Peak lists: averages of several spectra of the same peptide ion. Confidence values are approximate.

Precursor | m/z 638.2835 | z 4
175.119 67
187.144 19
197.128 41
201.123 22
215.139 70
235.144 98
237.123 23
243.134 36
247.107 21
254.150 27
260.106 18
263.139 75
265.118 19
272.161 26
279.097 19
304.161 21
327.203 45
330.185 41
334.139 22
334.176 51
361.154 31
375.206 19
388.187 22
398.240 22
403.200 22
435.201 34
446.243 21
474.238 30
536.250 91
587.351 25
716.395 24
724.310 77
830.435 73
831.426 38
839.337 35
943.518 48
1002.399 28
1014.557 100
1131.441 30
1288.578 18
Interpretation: ELYEVERDGNTIEYDGMTMER - 0.99
Calculated mass: 2549.1050 Da; Matched intensity: 34%; Backbone bonds with an ion: 9 of 20; Residues the ladder does not order: E1-L2, Y3-I12, G16-M17
Fragment ions:
m/z 536.25: y4
m/z 724.31: y6
m/z 215.14: a2
m/z 175.12: y1
m/z 243.13: b2
m/z 839.34: y7
m/z 435.20: y3
m/z 1131.44: y9
m/z 1002.40: y8
m/z 388.19: b3-H2O
m/z 304.16: y2
m/z 1288.58: b11-H2O

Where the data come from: The sample is from Escherichia coli. Which fragmentation method? HCD.